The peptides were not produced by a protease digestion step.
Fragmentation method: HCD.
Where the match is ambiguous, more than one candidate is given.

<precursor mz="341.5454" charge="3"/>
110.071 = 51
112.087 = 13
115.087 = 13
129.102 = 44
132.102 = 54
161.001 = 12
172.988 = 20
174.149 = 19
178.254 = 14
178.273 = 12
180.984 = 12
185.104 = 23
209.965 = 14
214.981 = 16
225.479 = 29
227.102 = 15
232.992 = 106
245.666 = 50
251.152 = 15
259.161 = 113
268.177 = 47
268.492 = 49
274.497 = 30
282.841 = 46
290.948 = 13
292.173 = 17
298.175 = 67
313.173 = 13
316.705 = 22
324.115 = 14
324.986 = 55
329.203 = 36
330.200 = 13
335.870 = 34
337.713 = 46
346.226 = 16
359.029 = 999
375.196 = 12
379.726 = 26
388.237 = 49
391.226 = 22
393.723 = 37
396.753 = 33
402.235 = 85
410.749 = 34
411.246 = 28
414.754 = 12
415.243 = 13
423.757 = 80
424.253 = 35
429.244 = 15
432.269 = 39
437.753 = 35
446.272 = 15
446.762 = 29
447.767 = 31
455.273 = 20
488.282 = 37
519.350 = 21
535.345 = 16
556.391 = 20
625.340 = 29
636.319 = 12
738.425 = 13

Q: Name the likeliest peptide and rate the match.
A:
  KRLHREAL 99%

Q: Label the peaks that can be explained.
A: {"Imm-H": 110.07, "Imm-R-NH3": 112.09, "y1": 132.10, "b4^2": 268.18, "y5^2": 313.17, "prec-NH3^3": 335.87, "b5-NH3^2": 337.71, "b5^2": 346.23, "b6-NH3^2": 402.24, "b6^2": 410.75, "b7-NH3^2": 437.75, "b7^2": 446.27, "y7^2": 447.77, "y4": 488.28, "b4": 535.35, "y5": 625.34, "y6": 738.43}

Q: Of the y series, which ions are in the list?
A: y1, y4, y5, y6 and y7.

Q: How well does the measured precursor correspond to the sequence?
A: The m/z should be 341.5454 in theory, so the error is -0.1 ppm.

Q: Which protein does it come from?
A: DNA replication licensing factor MCM4 (MCM4, P33991), residues 762 to 769.